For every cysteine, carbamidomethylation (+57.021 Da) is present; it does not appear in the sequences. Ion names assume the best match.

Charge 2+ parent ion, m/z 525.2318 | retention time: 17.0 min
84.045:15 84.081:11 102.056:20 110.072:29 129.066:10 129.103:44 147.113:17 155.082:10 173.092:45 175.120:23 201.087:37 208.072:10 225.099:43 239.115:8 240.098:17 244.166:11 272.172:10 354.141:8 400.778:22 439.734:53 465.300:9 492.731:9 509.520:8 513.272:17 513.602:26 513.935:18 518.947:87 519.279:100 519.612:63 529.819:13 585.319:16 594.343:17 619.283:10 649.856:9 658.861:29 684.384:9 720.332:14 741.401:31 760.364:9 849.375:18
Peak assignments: 147.113 y1, 244.166 y2, 619.283 y5, 720.332 y6, 849.375 y7, 201.087 b2, 129.103 y1-H2O, 173.092 a2, 84.045 Imm-E-H2O, 84.081 Imm-K-NH3, 102.056 Imm-E
Call: AEETTNCPK
Est. probability: 99%
Calculated monoisotopic mass: 1048.4495 Da
Species: Ectocarpus siliculosus
Precursor neutral mass: 1048.449 Da
Residues the ladder does not order: A1-E2, T5-C7

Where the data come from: This one is from Ectocarpus siliculosus. The sample: strain: Ec32; material: histones from isolated nuclei; extract: acid-extracted histones, SDS-PAGE gel band, protease digest. Protein digestion was performed with trypsin. Fragmentation: HCD; instrument: Q Exactive HF-X.